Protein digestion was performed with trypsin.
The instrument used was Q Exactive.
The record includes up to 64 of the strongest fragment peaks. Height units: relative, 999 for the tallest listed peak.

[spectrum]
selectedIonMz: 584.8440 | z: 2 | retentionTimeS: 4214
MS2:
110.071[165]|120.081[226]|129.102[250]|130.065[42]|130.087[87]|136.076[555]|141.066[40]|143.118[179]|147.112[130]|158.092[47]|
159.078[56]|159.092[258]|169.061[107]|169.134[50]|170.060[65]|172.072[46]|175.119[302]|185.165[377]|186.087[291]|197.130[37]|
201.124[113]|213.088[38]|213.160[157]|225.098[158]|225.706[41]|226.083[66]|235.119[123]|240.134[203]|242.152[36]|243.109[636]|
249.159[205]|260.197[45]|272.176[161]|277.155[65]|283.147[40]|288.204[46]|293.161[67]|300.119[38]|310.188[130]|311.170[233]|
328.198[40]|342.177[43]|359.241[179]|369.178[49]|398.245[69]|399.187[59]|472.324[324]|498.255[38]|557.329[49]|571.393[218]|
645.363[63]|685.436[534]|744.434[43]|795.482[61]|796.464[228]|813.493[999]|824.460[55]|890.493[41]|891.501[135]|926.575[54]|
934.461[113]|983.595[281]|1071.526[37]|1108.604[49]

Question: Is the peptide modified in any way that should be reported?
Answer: Modifications to report: none.

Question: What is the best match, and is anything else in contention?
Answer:
1. ANGIQNVLALR 99%

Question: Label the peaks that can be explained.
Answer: a2 = 158.092, b2-NH3 = 169.061, internal-NG = 172.072, y1 = 175.119, internal-VL-CO = 185.165, b2 = 186.087, internal-VL = 213.160, b3-H2O = 225.098, b3-NH3 = 226.083, internal-IQ = 242.152, b3 = 243.109, y2 = 288.204, internal-QNV = 342.177, y3 = 359.241, y4 = 472.324, y5 = 571.393, y6 = 685.436, y7-NH3 = 796.464, y7 = 813.493, y8 = 926.575, y9 = 983.595

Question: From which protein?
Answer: Methylenetetrahydrofolate reductase (LOC101255258, A0A3Q7IQV2), residues 101 to 111.

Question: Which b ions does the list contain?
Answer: b2 and b3.

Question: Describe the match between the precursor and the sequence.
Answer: Compared with the calculated m/z (584.8435), the error amounts to +0.9 ppm.